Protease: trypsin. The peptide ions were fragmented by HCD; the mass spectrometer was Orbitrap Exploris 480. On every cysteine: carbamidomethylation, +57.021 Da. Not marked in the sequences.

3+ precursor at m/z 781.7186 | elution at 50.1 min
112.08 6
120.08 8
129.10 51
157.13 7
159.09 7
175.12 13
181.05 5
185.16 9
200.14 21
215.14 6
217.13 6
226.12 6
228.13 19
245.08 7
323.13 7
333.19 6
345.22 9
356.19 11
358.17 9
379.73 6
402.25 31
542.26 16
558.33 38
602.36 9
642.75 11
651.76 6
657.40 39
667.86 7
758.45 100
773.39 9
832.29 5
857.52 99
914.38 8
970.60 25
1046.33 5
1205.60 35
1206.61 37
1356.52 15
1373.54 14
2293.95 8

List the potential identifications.
NLQGENEEEDSGAIVTVK[Formyl]GGLR (90%)

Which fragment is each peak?
y1 (175.12); a2 (200.14); b2 (228.13); internal ED (245.08); y3 (345.22); b3 (356.19); y7^2 (379.73); y4 (402.25); b5 (542.26); y5 (558.33); y6 (657.40); y7 (758.45); y8 (857.52); b8 (914.38); y9 (970.60); b13-NH3 (1356.52); b13 (1373.54)

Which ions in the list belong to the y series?
y1, y3, y4, y5, y6, y7, y8 and y9.

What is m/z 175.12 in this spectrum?
m/z 175.12: y1, the last residue (R), charge 1+.

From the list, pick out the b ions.
b2, b3, b5, b8 and b13.